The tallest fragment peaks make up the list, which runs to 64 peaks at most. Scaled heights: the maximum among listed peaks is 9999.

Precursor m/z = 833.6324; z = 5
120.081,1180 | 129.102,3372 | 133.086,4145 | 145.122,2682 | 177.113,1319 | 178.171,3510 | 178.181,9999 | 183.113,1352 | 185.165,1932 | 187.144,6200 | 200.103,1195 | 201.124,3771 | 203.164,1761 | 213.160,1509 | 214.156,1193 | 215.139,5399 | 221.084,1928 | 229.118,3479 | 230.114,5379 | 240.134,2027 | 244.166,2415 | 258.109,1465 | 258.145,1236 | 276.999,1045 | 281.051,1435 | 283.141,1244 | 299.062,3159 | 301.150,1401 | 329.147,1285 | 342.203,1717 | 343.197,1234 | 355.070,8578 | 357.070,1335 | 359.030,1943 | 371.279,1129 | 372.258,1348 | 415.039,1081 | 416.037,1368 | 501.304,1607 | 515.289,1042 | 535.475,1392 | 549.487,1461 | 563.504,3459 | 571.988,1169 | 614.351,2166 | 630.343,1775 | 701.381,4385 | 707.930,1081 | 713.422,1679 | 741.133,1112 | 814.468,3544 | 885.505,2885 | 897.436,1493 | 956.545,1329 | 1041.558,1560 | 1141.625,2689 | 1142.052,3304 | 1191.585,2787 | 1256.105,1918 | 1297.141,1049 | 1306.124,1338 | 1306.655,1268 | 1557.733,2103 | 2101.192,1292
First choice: TLVNSVVAQEAVTQIVEVGTMVTHVGDEN[Deamidated]GQAAIAEEKPK via the M+1 peak
Estimated confidence: 85%
Lower-ranked matches: anything else (prob. 15%)
Mods: deamidation on N29
Calculated mass: 4162.1104 Da
Matched intensity: 45%
Cleavages seen: 19 of 39
Precursor neutral mass: 4163.126 Da (M+1 peak)
Order not shown by the fragments: T1-L2, V3-S5, A8-E10, A11-V16, G19-T23, H24-V25, G26-N29, G30-Q31, P39-K40
Interpreted peaks:
- 244.166: y2+
- 372.258: y3+
- 501.304: y4+
- 630.343: y5+
- 701.381: y6+
- 814.468: y7+
- 885.505: y8+
- 956.545: y9+
- 1141.625: y11+
- 1557.733: y15+
- 897.436: y17++
- 1142.052: y22++
- 1191.585: y23++
- 1256.105: y24++
- 215.139: b2+
- 515.289: b5+
- 614.351: b6+
- 713.422: b7+
- 1041.558: b10+
- 129.102: y1-H2O+
- 1297.141: y25-NH3++
- 187.144: a2+
- 240.134: int VGT-H2O
- 258.145: int VGT
- 283.141: int VNS-H2O
- 301.150: int VNS
- 329.147: int AQE
- 342.203: int IVE
- 343.197: int TQI

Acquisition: Cleaved with trypsin. Data were collected with HCD fragmentation on Orbitrap Fusion Lumos.